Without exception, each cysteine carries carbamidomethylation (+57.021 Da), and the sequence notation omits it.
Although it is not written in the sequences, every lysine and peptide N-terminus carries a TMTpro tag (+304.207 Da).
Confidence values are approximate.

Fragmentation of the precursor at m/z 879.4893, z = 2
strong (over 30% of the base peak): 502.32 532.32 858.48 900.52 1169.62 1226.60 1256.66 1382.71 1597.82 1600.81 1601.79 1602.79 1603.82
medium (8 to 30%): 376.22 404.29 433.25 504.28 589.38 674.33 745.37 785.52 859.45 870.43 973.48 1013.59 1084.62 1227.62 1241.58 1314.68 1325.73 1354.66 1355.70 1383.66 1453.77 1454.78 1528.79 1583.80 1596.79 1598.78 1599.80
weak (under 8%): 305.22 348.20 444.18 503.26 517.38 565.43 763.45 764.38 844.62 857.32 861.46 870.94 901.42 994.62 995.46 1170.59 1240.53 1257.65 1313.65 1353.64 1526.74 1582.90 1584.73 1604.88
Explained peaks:
mz,ion
348.20,a1
376.22,b1
433.25,b2
502.32,y4
503.26,y4 13C
504.28,a3
532.32,b3
589.38,b4
674.33,y6
745.37,y7
785.52,b6
858.48,y8
859.45,y8 13C
870.43,precursor-H2O(2+)
900.52,b7
901.42,b7 13C
973.48,y9
995.46,b8-H2O
1013.59,b8
1084.62,b9
1169.62,y11
1170.59,y11 13C
1226.60,y12
1227.62,y12 13C
1256.66,b11
1257.65,b11 13C
1325.73,y13
1382.71,y14
1383.66,y14 13C
1583.80,b14
1584.73,b14 13C
Best match: AGVGPVDLAGDVVER
Estimated probability: 99%
Molecular formula: C70[13C]7H129N19[15N]2O25 | Theoretical neutral mass: 1756.9644 Da | Bonds covered: 10 of 14 | Species: Streptomyces formicae

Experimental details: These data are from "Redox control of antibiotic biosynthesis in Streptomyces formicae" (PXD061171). The sample analysed here came from Streptomyces formicae. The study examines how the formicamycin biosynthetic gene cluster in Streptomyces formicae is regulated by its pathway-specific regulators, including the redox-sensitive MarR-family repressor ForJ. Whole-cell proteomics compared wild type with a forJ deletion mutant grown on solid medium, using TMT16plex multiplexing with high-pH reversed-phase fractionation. Sample details: material: whole-cell biomass; medium: SFM agar; time: 5 days growth. Digestion enzyme: trypsin. The fragmentation method was CID, and the measurements were made on Orbitrap Eclipse. Fragment tolerance: 0.5 m/z.